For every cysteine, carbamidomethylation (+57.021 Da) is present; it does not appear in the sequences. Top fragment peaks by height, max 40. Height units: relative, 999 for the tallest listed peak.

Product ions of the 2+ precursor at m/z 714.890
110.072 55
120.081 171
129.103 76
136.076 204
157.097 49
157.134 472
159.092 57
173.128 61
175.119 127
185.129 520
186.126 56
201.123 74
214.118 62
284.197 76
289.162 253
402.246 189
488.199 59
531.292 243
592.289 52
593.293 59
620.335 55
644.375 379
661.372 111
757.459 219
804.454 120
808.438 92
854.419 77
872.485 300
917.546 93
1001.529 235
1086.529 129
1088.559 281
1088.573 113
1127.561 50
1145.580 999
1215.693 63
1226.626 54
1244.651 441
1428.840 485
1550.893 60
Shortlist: {"AIVGSEDIIEIGGR": "99%"}
PTMs: none; Molecular formula: C61H105N17O22; Calculated monoisotopic mass: 1427.7620 Da; Explained intensity: 68%; Backbone bonds with an ion: 11 of 13; From protein: Septin-type G domain-containing protein (SMACR_06002, A0A8S8ZEW2); Protein positions: 224-237; Cleavage: one end was not made by the enzyme; Stretches of unproven order: A1-I2
Marked peaks: 175.119 = y1; 289.162 = y3; 402.246 = y4; 531.292 = y5; 644.375 = y6; 757.459 = y7; 872.485 = y8; 1001.529 = y9; 1088.559 = y10; 1145.580 = y11; 1244.651 = y12; 185.129 = b2; 284.197 = b3; 1127.561 = y11-H2O; 157.134 = a2; 129.103 = internal VG-CO; 157.097 = internal VG

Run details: Species sampled: Sordaria macrospora. Conditions of this sample: material: mycelium; medium: biomalt maize medium (BMM), liquid; time: 3 days growth; extract: anti-TagRFP-T pulldown, in-gel tryptic digest. Enzyme: trypsin. Source instrument: Q Exactive HF. Note that fragments of known charge are reported as if singly charged.